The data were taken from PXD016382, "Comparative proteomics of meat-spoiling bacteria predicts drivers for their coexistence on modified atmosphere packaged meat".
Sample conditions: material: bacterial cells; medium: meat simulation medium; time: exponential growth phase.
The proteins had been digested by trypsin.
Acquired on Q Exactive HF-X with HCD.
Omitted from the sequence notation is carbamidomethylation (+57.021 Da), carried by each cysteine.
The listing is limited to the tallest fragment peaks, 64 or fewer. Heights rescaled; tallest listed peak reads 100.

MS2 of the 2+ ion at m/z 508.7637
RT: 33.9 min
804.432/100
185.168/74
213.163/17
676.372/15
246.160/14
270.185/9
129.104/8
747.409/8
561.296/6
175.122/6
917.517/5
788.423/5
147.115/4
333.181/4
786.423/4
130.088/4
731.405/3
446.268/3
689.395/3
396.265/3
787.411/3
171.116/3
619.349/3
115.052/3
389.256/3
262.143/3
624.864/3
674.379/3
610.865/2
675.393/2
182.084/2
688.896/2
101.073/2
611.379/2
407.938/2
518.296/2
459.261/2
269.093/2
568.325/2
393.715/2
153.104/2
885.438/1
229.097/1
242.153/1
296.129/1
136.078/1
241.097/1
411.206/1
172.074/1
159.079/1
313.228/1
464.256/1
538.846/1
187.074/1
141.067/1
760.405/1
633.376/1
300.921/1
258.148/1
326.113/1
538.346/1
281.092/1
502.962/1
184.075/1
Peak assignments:
* 129.10 = y1-18
* 561.30 = y5
* 788.42 = y8
* 147.12 = y1
* 333.18 = y3
* 130.09 = y1-17
* 731.41 = y7
* 446.27 = y4
* 115.05 = b2
* 262.14 = y2
* 674.38 = y6
* 269.09 = b4-17
* 885.44 = y9-17
* 229.10 = b3
* 326.11 = b5-17
Ranking:
1. GGNGGLDLADK (confidence 90%)
Precursor mass error: +19.1 ppm | Intensity explained: 14% | Bond coverage: 9 of 10 | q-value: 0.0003 | Protein's organism: Brochothrix thermosphacta | Precursor neutral mass: 1015.513 Da
Further peaks fit a co-eluting peptide: VIGAGTETIR, charge 2, m/z 508.80; its peaks: y1 175.12, b2 213.16, b3 270.19, y3 389.26, y5 619.35, y6 676.37, y7 747.41, y8 804.43, y9 917.52